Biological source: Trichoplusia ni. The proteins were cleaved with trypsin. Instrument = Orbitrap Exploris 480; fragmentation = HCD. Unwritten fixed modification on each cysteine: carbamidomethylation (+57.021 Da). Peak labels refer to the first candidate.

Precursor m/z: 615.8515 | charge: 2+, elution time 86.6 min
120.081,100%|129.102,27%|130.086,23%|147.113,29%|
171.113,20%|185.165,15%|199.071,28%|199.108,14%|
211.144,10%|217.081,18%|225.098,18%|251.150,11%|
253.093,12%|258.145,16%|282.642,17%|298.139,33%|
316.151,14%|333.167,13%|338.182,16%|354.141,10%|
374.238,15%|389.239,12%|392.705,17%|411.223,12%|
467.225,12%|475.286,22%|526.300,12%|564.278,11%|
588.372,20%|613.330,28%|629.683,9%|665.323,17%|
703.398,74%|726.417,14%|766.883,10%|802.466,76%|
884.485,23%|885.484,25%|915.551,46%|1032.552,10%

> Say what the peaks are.
m/z 802.466: y8
m/z 703.398: y7
m/z 915.551: y9
m/z 298.139: b3-H2O
m/z 147.113: y1
m/z 199.071: b2-H2O
m/z 129.102: y1-H2O
m/z 130.086: y1-NH3
m/z 475.286: y5
m/z 588.372: y6
m/z 171.113: GI internal
m/z 217.081: b2
m/z 374.238: y4
m/z 316.151: b3
m/z 411.223: b4-H2O

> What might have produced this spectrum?
ESVLVDITGGIK
Conf.: high
Alternative assignments: none close

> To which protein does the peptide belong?
Mortality factor 4-like protein 1 (LOC113503616, A0A7E5WM95), residues 239 to 250.

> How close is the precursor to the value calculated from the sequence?
+1.4 ppm, based on a calculated m/z of 615.8506.